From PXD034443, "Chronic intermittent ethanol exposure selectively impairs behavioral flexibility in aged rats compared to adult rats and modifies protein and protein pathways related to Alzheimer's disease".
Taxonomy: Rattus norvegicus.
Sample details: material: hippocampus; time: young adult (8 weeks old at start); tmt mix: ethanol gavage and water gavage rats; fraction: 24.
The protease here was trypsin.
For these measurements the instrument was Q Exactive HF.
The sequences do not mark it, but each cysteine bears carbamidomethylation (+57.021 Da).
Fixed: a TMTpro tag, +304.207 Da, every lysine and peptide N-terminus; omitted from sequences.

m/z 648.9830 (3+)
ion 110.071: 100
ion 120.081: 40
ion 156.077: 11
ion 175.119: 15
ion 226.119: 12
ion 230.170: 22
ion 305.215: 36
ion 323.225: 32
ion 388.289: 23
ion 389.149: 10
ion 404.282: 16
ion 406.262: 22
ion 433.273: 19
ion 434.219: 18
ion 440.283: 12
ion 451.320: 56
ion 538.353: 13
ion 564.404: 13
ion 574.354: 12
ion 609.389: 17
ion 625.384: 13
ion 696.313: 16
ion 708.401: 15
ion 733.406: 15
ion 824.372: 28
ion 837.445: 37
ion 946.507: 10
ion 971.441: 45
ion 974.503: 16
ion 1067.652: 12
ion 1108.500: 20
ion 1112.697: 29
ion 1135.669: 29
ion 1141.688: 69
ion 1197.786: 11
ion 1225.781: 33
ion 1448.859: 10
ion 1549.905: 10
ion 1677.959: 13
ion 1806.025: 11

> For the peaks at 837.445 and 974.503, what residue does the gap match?
Here the gap is 137.058, a match for histidine (H) with its residue mass of 137.059.

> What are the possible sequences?
QFQEHFQFDVCR (confidence 99%)

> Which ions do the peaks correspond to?
175.119 y1
434.219 y3
696.313 y5
824.372 y6
971.441 y7
1108.500 y8
433.273 b1
708.401 b3
837.445 b4
974.503 b5
946.507 a5
110.071 H immonium
120.081 F immonium
305.215 whole tag

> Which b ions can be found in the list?
b1, b3, b4 and b5.

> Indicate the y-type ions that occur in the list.
y1, y3, y5, y6, y7 and y8.

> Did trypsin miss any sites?
There are none.

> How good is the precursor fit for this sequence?
Since the calculated m/z is 648.9830, the error works out to -0.1 ppm.